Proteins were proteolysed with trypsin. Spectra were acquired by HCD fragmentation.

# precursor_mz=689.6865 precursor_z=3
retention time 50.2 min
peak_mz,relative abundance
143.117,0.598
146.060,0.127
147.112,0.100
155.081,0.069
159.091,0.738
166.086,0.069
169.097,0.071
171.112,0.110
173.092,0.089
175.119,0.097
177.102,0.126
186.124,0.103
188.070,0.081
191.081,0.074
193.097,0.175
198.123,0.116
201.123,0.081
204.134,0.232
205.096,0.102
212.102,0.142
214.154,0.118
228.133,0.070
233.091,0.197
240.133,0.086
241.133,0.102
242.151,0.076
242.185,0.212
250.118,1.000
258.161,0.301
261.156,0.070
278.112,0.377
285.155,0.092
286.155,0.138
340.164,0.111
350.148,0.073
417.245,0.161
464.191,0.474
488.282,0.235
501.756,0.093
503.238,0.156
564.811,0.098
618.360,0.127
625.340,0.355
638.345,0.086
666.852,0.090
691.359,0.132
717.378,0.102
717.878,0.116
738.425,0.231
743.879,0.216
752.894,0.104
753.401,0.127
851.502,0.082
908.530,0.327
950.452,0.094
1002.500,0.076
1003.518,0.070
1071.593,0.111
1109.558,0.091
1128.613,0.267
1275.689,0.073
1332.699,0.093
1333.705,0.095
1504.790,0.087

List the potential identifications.
1. NYWVATGFGYGIIHAGGVGK (0.99)

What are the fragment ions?
143.12 = internal VA-CO; 147.11 = y1+; 155.08 = internal AT-H2O; 159.09 = imm. W; 171.11 = internal VA; 173.09 = internal AT; 177.10 = internal GF-CO; 186.12 = y2-H2O+; 204.13 = y2+; 205.10 = internal GF; 250.12 = a2+; 258.16 = internal WV-CO; 278.11 = b2+; 285.16 = internal AGGV; 286.16 = internal WV; 350.15 = internal YW; 417.25 = y5+; 464.19 = b3+; 488.28 = y6+; 564.81 = y12++; 625.34 = y7+; 638.35 = y13++; 666.85 = y14++; 717.38 = y15++; 717.88 = y15++ isotope; 738.43 = y8+; 752.89 = y16++; 753.40 = y16++ isotope; 851.50 = y9+; 908.53 = y10+; 1071.59 = y11+; 1128.61 = y12+; 1275.69 = y13+; 1332.70 = y14+; 1333.71 = y14+ isotope; 1504.79 = y16+

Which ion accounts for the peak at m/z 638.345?
The m/z 638.345 peak is y13++, meaning the last 13 residues (FGYGIIHAGGVGK), charge 2+.

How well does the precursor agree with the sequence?
Error +0.1 ppm vs. calculated m/z 689.6864.